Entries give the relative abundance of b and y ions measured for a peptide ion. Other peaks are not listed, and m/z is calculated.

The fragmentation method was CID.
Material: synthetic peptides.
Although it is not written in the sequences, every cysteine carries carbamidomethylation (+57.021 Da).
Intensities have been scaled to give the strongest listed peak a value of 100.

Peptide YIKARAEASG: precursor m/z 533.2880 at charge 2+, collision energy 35
163.071;2 <y2>,
234.108;2 <y3>,
277.155;14 <b2>,
395.214;96 <y8^2>,
405.250;2 <b3>,
416.737;14 <b7^2>,
434.188;3 <y5>,
451.756;42 <y9^2>,
476.287;6 <b4>,
495.772;28 <b9^2>,
590.289;12 <y6>,
632.388;4 <b5>,
661.326;49 <y7>,
703.425;3 <b6>,
789.421;100 <y8>,
832.468;9 <b7>,
902.505;4 <y9>,
903.505;9 <b8>

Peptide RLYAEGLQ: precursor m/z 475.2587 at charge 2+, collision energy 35
147.076;25 <y1>,
260.160;4 <y2>,
270.192;2 <b2>,
317.182;11 <y3>,
402.224;14 <b7^2>,
433.256;7 <b3>,
446.225;7 <y4>,
504.293;9 <b4>,
517.262;5 <y5>,
633.336;23 <b5>,
680.325;3 <y6>,
690.357;10 <b6>,
803.441;100 <b7>

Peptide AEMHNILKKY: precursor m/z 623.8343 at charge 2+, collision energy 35
182.081;1 <y1>,
201.087;3 <b2>,
292.118;3 <b5^2>,
310.176;24 <y2>,
438.271;10 <y3>,
458.274;7 <y7^2>,
469.186;8 <b4>,
523.794;51 <y8^2>,
533.297;100 <b9^2>,
551.355;7 <y4>,
583.229;11 <b5>,
588.316;7 <y9^2>,
664.439;3 <y5>,
696.313;25 <b6>,
778.482;12 <y6>,
809.397;34 <b7>,
915.541;9 <y7>,
937.492;28 <b8>,
1046.582;4 <y8>,
1065.587;3 <b9>

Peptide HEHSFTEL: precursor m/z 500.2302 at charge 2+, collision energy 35
246.104;2 <b4^2>,
261.145;2 <y2>,
319.638;2 <b5^2>,
362.192;8 <y3>,
367.179;3 <y6^2>,
370.162;5 <b6^2>,
404.168;3 <b3>,
434.683;100 <b7^2>,
491.200;76 <b4>,
596.293;3 <y5>,
638.268;8 <b5>,
739.316;9 <b6>,
868.358;5 <b7>

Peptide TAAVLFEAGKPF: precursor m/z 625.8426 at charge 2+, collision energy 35
244.129;1 <b3>,
263.139;56 <y2>,
343.198;2 <b4>,
391.234;9 <y3>,
448.255;8 <y4>,
456.282;4 <b5>,
519.293;8 <y5>,
543.303;7 <b11^2>,
603.350;6 <b6>,
648.335;5 <y6>,
732.393;7 <b7>,
795.404;9 <y7>,
803.430;9 <b8>,
860.451;13 <b9>,
908.488;7 <y8>,
988.546;100 <b10>,
1007.556;2 <y9>,
1078.593;2 <y10>

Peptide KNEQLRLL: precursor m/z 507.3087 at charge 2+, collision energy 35
243.145;8 <b2>,
245.186;42 <y2>,
372.188;6 <b3>,
385.219;11 <b6^2>,
386.240;5 <y6^2>,
401.287;17 <y3>,
441.761;35 <b7^2>,
443.261;25 <y7^2>,
500.246;6 <b4>,
514.371;15 <y4>,
613.330;3 <b5>,
642.430;29 <y5>,
769.432;6 <b6>,
771.472;37 <y6>,
882.516;6 <b7>,
885.515;100 <y7>

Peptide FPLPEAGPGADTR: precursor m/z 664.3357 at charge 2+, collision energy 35
245.128;9 <b2>,
276.167;41 <y2>,
358.213;12 <b3>,
391.194;1 <y3>,
485.733;29 <y10^2>,
542.275;23 <y11^2>,
584.308;4 <b5>,
590.801;6 <y12^2>,
616.305;8 <y6>,
655.345;13 <b6>,
673.326;13 <y7>,
712.366;3 <b7>,
744.363;14 <y8>,
809.419;1 <b8>,
873.406;5 <y9>,
937.478;2 <b10>,
970.459;100 <y10>,
1052.505;61 <b11>,
1083.543;11 <y11>,
1153.552;1 <b12>

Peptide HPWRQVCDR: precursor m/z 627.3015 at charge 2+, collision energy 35
235.119;13 <b2>,
417.206;3 <y6^2>,
510.246;34 <y7^2>,
540.246;8 <b8^2>,
549.245;11 <y4>,
558.772;39 <y8^2>,
577.299;5 <b4>,
677.304;8 <y5>,
833.405;5 <y6>,
1079.484;100 <b8>

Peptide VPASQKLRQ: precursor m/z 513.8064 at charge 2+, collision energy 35
197.128;6 <b2>,
268.166;3 <b3>,
303.178;5 <y2>,
380.227;2 <y6^2>,
416.262;15 <y3>,
440.772;13 <b8^2>,
464.272;100 <y8^2>,
483.256;8 <b5>,
544.357;5 <y4>,
611.351;4 <b6>,
672.415;6 <y5>,
759.447;8 <y6>,
830.484;12 <y7>,
880.536;2 <b8>,
927.537;3 <y8>

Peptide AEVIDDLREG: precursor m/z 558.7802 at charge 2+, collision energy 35
201.087;37 <b2>,
205.082;5 <y2>,
300.155;46 <b3>,
361.183;20 <y3>,
409.206;2 <y7^2>,
413.239;28 <b4>,
456.743;15 <b8^2>,
458.740;44 <y8^2>,
474.267;19 <y4>,
521.264;31 <b9^2>,
523.262;14 <y9^2>,
528.266;20 <b5>,
589.294;24 <y5>,
643.293;10 <b6>,
704.321;100 <y6>,
756.377;13 <b7>,
817.405;91 <y7>,
912.479;40 <b8>,
916.473;79 <y8>

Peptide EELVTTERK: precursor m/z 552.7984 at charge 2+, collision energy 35
259.092;17 <b2>,
303.214;22 <y2>,
317.680;3 <y5^2>,
367.214;6 <y6^2>,
372.177;19 <b3>,
423.756;44 <y7^2>,
432.257;6 <y3>,
471.245;6 <b4>,
479.746;6 <b8^2>,
488.277;17 <y8^2>,
533.304;25 <y4>,
634.352;100 <y5>,
733.420;36 <y6>,
802.383;3 <b7>,
846.504;14 <y7>,
958.484;8 <b8>

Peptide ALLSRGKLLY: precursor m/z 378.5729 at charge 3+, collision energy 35
185.128;6 <b2>,
299.687;2 <b6^2>,
418.753;4 <y7^2>,
475.295;100 <y8^2>,
531.837;3 <y9^2>

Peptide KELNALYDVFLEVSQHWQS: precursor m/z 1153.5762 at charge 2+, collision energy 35
371.229;2 <b3>,
420.188;3 <y3>,
485.272;3 <b4>,
523.779;3 <b9^2>,
556.309;10 <b5>,
557.247;28 <y4>,
653.856;1 <b11^2>,
669.393;22 <b6>,
680.338;1 <y11^2>,
685.305;7 <y5>,
718.377;3 <b12^2>,
737.852;3 <y12^2>,
767.911;12 <b13^2>,
772.337;51 <y6>,
811.427;2 <b14^2>,
819.383;3 <y13^2>,
832.456;32 <b7>,
871.406;42 <y7>,
875.457;2 <b15^2>,
911.444;3 <y15^2>,
943.986;27 <b16^2>,
947.483;59 <b8>,
968.465;2 <y16^2>,
1000.448;52 <y8>,
1025.007;3 <y17^2>,
1037.026;66 <b17^2>,
1046.552;68 <b9>,
1089.529;4 <y18^2>,
1101.055;74 <b18^2>,
1113.532;58 <y9>,
1193.620;35 <b10>,
1260.601;100 <y10>,
1306.704;51 <b11>,
1359.669;59 <y11>,
1435.747;47 <b12>,
1474.696;48 <y12>,
1534.815;68 <b13>,
1621.847;14 <b14>,
1637.759;54 <y13>,
1749.906;21 <b15>,
1750.844;29 <y14>,
1821.881;11 <y15>,
1886.965;14 <b16>,
1935.924;6 <y16>